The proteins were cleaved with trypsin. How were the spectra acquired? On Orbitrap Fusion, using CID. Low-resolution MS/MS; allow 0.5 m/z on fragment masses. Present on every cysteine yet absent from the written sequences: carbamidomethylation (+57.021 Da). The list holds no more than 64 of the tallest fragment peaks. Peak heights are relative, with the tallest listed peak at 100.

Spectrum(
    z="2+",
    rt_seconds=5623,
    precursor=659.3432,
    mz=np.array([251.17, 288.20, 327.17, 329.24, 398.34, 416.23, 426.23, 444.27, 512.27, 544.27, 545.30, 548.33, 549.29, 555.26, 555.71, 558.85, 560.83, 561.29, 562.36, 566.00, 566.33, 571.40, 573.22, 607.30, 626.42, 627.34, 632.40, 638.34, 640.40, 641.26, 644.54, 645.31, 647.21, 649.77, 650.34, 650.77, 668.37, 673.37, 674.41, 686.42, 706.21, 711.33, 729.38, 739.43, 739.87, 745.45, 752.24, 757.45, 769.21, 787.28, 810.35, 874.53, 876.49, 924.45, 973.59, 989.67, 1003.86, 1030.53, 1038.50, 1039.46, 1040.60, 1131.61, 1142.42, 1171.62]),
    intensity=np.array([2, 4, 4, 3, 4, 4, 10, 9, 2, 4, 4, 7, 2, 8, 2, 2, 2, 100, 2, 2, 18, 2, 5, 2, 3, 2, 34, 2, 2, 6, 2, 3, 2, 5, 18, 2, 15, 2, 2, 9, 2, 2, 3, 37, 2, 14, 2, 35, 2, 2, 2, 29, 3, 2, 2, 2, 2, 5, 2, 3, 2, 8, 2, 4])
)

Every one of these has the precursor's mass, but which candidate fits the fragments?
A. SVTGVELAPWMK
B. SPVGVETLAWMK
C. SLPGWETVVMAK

The answer is SVTGVELAPWMK, option A. In terms of matched b and y ions, the counts are 15 for A, 2 for B and 2 for C.

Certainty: high, 99%
Peak assignments:
| m/z | ion |
|---|---|
| 288.20 | b3 |
| 327.17 | b4-H2O |
| 416.23 | a5 |
| 426.23 | b5-H2O |
| 444.27 | b5 |
| 544.27 | y4-NH3 |
| 555.26 | b6-H2O |
| 561.29 | y4 |
| 562.36 | y4 isotope |
| 566.33 | y10++ |
| 573.22 | b6 |
| 632.40 | y5 |
| 650.34 | precursor-H2O++ |
| 668.37 | b7-H2O |
| 686.42 | b7 |
| 739.43 | b8-H2O |
| 745.45 | y6 |
| 757.45 | b8 |
| 874.53 | y7 |
| 973.59 | y8 |
| 1030.53 | y9 |
| 1131.61 | y10 |
| 1171.62 | b11 |